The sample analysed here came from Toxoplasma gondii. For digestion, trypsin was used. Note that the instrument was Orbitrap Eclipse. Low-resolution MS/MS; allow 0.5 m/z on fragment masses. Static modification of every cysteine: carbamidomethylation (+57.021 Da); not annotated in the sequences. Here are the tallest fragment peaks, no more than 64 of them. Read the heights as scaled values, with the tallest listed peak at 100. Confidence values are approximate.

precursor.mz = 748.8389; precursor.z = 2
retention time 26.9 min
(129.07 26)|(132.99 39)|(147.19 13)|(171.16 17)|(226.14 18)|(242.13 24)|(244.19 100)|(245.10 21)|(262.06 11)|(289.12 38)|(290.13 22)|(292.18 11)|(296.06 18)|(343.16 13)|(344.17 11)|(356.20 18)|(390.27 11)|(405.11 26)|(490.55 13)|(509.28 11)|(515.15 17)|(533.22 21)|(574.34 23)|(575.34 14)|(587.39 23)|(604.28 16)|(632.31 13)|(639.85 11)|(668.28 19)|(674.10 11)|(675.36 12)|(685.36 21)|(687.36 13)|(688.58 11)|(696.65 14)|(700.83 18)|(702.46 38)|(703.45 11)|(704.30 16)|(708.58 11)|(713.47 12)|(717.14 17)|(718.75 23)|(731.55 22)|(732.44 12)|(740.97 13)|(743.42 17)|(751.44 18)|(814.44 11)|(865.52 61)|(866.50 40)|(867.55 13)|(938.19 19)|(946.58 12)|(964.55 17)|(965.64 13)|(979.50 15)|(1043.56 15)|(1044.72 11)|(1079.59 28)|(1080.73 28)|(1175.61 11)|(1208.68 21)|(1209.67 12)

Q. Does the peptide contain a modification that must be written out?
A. No, none.

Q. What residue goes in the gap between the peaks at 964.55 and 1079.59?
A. The spacing comes out at 115.04. That corresponds to aspartate (D), residue mass 115.03.

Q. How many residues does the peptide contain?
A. 14 amino acid residues.

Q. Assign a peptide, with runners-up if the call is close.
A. {"AGCEDVYQGSSVPK": 0.99}

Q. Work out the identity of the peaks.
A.
y2 244.19
y8 865.52
y8 iso1 866.50
b3 289.12
y7 702.46
y10 1079.59
b2 129.07
y6 574.34
b5 533.22
y11 1208.68
y2-H2O 226.14
y9 964.55
b5-H2O 515.15
a6 604.28
b6 632.31
y1 147.19
y9 iso1 965.64
y9-H2O 946.58
y13^2+ 713.47
y11 iso1 1209.67
y7 iso1 703.45
a4 390.27

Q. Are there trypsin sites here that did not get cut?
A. No.

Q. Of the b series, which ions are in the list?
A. b2, b3, b5 and b6.

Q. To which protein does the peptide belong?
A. Uncharacterized protein (TGME49_240510, S8GFU2), residues 324 to 337.

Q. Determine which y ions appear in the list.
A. y1, y2, y6, y7, y8, y9, y10, y11 and y13.